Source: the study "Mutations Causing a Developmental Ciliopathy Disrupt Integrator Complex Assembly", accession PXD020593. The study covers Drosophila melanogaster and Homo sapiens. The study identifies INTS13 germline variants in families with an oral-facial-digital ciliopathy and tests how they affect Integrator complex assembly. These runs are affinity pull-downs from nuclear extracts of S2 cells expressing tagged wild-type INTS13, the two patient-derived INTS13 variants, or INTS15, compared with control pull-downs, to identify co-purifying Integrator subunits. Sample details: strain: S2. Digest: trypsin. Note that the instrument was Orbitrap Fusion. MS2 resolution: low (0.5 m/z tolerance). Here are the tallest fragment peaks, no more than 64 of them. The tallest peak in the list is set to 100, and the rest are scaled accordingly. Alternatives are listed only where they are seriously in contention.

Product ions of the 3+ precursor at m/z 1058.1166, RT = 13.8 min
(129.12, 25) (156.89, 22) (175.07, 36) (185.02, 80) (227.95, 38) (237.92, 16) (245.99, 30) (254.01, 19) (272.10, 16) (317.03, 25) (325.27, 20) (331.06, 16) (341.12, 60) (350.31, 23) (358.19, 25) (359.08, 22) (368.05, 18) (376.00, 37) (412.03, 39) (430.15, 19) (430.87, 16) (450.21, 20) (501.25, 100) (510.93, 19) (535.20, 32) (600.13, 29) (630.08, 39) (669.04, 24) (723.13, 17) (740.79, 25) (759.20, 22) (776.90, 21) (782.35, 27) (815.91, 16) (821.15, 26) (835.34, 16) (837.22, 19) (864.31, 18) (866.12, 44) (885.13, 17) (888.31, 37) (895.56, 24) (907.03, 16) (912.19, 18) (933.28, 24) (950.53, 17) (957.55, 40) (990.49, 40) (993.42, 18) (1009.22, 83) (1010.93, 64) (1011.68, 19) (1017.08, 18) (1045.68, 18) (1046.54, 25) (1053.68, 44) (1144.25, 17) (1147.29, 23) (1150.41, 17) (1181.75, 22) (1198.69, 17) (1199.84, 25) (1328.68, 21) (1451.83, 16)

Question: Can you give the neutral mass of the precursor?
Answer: Applying (m/z − 1.00728) × 3 yields 3171.328 Da.

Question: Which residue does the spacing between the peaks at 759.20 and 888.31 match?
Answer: The distance between the peaks is 129.11, which fits the residue mass of glutamate (E), 129.04.

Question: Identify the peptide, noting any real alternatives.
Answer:
#1 LASSASSTAPAAHPSDDSEEDEEEEEPSAAR (confidence 99%)

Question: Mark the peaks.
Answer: y5 at 501.25 | b2 at 185.02 | y18²⁺ at 1010.93 | b4-H2O at 341.12 | y6 at 630.08 | b5-H2O at 412.03 | y2-H2O at 227.95 | y8 at 888.31 | y1 at 175.07 | y2 at 245.99 | y3 at 317.03 | b15²⁺ at 669.04 | y7 at 759.20 | a2 or y1-H2O at 156.89 | y25²⁺ at 1328.68 | b5 at 430.15 | b3-H2O at 254.01 | y21²⁺ at 1150.41 | y22²⁺ or b24-H2O²⁺ at 1198.69 | a4 at 331.06 | b3 at 272.10

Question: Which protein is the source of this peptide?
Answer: Hat-trick, isoform D (htk, Q9VWP5, Drosophila melanogaster), residues 960 to 990.